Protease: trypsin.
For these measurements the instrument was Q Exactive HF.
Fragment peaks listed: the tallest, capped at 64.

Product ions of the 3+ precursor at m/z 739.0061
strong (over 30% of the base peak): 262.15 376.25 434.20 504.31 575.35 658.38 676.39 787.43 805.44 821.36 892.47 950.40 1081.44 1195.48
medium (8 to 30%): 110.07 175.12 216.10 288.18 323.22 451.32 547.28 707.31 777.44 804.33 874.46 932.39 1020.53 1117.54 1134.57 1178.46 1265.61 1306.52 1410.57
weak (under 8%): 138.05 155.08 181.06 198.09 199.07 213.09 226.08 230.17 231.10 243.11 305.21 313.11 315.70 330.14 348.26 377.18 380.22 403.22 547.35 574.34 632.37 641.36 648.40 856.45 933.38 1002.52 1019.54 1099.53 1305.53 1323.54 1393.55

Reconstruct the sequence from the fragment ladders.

For precursor m/z 739.0061 and charge 3+: neutral mass 2213.996 Da.

y ladder (C-terminus first), start = water + proton (19.018):
y1 175.12: +156.10 = R
y2 262.15: +87.03 = S
y3 377.18: +115.03 = D
y4 434.20: +57.02 = G
y5 547.28: +113.08 = L/I
y6 707.31: +160.03 = C(+57.02)
y7 821.36: +114.05 = N
y8 950.40: +129.04 = E
y9 1081.44: +131.04 = M
y10 1195.48: +114.04 = N
y11 1323.54: +128.06 = Q
y12 1410.57: +87.03 = S
Whole peptide (MH+) minus the last y ion: 804.43 = a gap (residues unknown)

b series | from N-terminus | start H+ (1.007):
b1 376.25: +375.24 = A with the terminal +304.21
b2 504.31: +128.06 = Q
b3 575.35: +71.04 = A
b4 676.39: +101.04 = T
b5 805.44: +129.05 = E
b6 892.47: +87.03 = S
b7 1020.53: +128.06 = Q
b8 1134.57: +114.04 = N
b9 1265.61: +131.04 = M

The peptide that matches is (tmtpro)-AQATESQNMENC(cam)LGDSR, with a calculated mass of 2213.997 Da. The mass differences alone cannot distinguish L from I.

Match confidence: 0.99
Marked peaks: 175.12 [y1]; 198.09 [int. SQ-18]; 213.09 [int. TE-18]; 216.10 [int. SQ]; 231.10 [int. TE]; 243.11 [int. QN]; 262.15 [y2]; 305.21 [cleaved tag]; 330.14 [int. SQN]; 348.26 [a1]; 376.25 [b1]; 377.18 [y3]; 434.20 [y4]; 504.31 [b2]; 547.28 [y5]; 547.35 [a3]; 575.35 [b3]; 648.40 [a4]; 658.38 [b4-18]; 676.39 [b4]; 707.31 [y6]; 777.44 [a5]; 787.43 [b5-18]; 804.33 [y7-17]; 805.44 [b5]; 821.36 [y7]; 874.46 [b6-18]; 892.47 [b6]; 932.39 [y8-18]; 933.38 [y8-17]; 950.40 [y8]; 1002.52 [b7-18]; 1020.53 [b7]; 1081.44 [y9]; 1117.54 [b8-17]; 1134.57 [b8]; 1178.46 [y10-17]; 1195.48 [y10]; 1265.61 [b9]; 1305.53 [y11-18]; 1306.52 [y11-17]; 1323.54 [y11]; 1393.55 [y12-17]; 1410.57 [y12]